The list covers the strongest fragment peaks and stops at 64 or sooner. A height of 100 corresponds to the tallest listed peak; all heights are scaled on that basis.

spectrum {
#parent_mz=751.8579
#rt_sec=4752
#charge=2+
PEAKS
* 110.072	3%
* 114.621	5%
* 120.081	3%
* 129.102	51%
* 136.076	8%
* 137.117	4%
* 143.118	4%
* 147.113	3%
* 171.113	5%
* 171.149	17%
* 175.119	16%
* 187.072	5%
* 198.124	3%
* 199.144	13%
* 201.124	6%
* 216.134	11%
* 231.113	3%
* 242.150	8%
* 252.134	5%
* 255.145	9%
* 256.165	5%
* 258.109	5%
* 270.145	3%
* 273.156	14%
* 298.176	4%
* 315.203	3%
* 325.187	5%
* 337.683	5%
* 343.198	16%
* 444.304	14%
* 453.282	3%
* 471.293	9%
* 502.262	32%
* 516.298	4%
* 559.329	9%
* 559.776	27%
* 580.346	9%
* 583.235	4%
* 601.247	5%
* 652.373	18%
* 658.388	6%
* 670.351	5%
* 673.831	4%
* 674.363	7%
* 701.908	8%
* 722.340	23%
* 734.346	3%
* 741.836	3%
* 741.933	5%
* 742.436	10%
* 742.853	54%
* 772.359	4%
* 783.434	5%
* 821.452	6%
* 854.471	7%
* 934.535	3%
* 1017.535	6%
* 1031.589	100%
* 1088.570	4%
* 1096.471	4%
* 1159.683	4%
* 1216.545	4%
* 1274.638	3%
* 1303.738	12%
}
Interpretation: [Acetyl]-NLDDTIDDDRLR
P(correct): 0.85
Theoretical neutral mass: 1501.7009 Da
Precursor error: +0.3 ppm
Cleavages seen: 9 of 11
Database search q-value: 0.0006
Order not fixed by the main ion series: I6-D7, R10-L11
Assigned peaks:
y1	175.119
a2	242.150
b2-H2O	252.134
b2	270.145
y3	444.304
y8²⁺	502.262
y4	559.329
y9²⁺	559.776
b5-H2O	583.235
b5	601.247
y11²⁺	673.831
y5	674.363
precursor-H2O²⁺	742.853
y6-NH3	772.359
y10-NH3	1216.545

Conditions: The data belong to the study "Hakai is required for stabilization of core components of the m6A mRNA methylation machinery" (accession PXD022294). The sample originates from Drosophila melanogaster. Peptides were produced with trypsin as the protease. MS2 spectra: HCD, acquired on Q Exactive Plus.